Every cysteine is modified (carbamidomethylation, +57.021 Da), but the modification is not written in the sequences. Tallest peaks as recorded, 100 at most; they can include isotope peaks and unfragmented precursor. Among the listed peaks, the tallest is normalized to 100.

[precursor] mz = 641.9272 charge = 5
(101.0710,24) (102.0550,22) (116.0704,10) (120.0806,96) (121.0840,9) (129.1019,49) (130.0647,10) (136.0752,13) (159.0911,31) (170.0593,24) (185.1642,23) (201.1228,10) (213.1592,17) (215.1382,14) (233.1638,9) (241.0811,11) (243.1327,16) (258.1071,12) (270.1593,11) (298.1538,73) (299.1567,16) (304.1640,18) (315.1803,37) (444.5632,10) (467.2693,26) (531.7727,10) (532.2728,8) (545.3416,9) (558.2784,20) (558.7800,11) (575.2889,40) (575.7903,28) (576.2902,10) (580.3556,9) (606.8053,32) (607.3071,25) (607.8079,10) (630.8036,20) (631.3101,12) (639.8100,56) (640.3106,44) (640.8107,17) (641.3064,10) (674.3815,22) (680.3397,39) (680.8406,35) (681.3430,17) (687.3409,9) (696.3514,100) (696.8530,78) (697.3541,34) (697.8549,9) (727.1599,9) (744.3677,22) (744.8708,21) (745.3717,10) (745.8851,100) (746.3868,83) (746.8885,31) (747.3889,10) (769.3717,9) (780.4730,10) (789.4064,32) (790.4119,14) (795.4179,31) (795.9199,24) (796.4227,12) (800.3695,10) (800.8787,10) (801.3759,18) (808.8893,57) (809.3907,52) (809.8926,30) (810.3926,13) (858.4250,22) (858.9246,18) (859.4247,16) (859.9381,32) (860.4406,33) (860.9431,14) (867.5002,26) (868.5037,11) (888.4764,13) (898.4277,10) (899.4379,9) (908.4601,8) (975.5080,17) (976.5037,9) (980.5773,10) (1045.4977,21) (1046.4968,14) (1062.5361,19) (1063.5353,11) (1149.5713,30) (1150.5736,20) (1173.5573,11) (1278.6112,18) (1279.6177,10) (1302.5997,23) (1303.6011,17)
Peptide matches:
- WKPSEMKLDPFQEVVLESSSVDELREK [confident]
Backbone bonds with an ion: 16 of 26
Fragment ions: imm Q (101.0710); imm E (102.0550); imm F (120.0806); imm F 13C (121.0840); y1-H2O (129.1019); imm W (159.0911); internal VL-CO (185.1642); internal VL (213.1592); internal LE-CO (215.1382); internal LE (243.1327); internal QE (258.1071); b2-NH3 (298.1538); b2-NH3 13C (299.1567); b2 (315.1803); y9++ (531.7727); y9++ 13C (532.2728); y4 (545.3416); b9++ (558.2784); b9++ 13C (558.7800); y10++ (575.2889); y10++ 13C (575.7903); y10++ 13C2 (576.2902); b10++ (606.8053); b10++ 13C (607.3071); b10++ 13C2 (607.8079); y11-H2O++ (630.8036); y11-H2O++ 13C (631.3101); y11++ (639.8100); y11++ 13C (640.3106); y11++ 13C2 (640.8107); y11++ 13C3 (641.3064); y5 (674.3815); b11++ (680.3397); b11++ 13C (680.8406); b11++ 13C2 (681.3430); y12-H2O++ (687.3409); y12++ (696.3514); y12++ 13C (696.8530); y12++ 13C2 (697.3541); y12++ 13C3 (697.8549); b12++ (744.3677); b12++ 13C (744.8708); b12++ 13C2 (745.3717); y13++ (745.8851); y13++ 13C (746.3868); y13++ 13C2 (746.8885); y13++ 13C3 (747.3889); y6 (789.4064); y6 13C (790.4119); y14++ (795.4179); y14++ 13C (795.9199); y14++ 13C2 (796.4227); b13-NH3++ (800.3695); b13++ (808.8893); b13++ 13C (809.3907); b13++ 13C2 (809.8926); b13++ 13C3 (810.3926); b14++ (858.4250); b14++ 13C (858.9246); b14++ 13C2 (859.4247); y15++ (859.9381); y15++ 13C (860.4406); y15++ 13C2 (860.9431); y7 (888.4764); y8 (975.5080); y8 13C (976.5037); y9 (1062.5361); y9 13C (1063.5353); y10 (1149.5713); y10 13C (1150.5736); y11 (1278.6112); y11 13C (1279.6177)

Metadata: Taxonomy: Homo sapiens. The sample: extract: whole proteome; method: triplex SILAC (light/medium/heavy), basic reversed-phase fractionation, Q Exactive; silac mix: light lenalidomide 1 uM, medium lenalidomide 10 uM, heavy DMSO; fraction: 11. Peptides were generated by digestion with trypsin. Fragmentation type: HCD.